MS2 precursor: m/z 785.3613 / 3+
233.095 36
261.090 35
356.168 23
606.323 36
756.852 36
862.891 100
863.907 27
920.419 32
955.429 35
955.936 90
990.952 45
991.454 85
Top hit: EMLAANPDTFEMALTSDDARR - highly likely, 90%
Molecular formula: C97H156N28O36S2
Mass error: -2.5 ppm
Share of listed intensity explained: 64%
Protein match: Microsomal dipeptidase (CCNA_02832, A0A0H3CAT8)
Position in protein: 130-150
Peak annotations:
| m/z | ion |
|---|---|
| 756.85 | y13++ |
| 862.89 | y15++ |
| 955.43 | y17++ |
| 990.95 | y18++ |
| 261.09 | b2 |
| 233.10 | a2 |
| 991.45 | y18++ M+1 |

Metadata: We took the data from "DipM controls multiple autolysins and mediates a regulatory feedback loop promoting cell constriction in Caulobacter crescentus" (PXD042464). The sample was obtained from Caulobacter vibrioides. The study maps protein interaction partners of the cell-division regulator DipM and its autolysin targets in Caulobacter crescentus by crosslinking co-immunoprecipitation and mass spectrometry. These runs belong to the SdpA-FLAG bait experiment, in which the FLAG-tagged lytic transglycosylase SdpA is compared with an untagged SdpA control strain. The sample: strain: NA1000 derivative; material: cells; extract: anti-FLAG co-immunoprecipitation after formaldehyde crosslinking. Protease used: trypsin. Fragment spectra were generated by HCD and measured on Q Exactive Plus.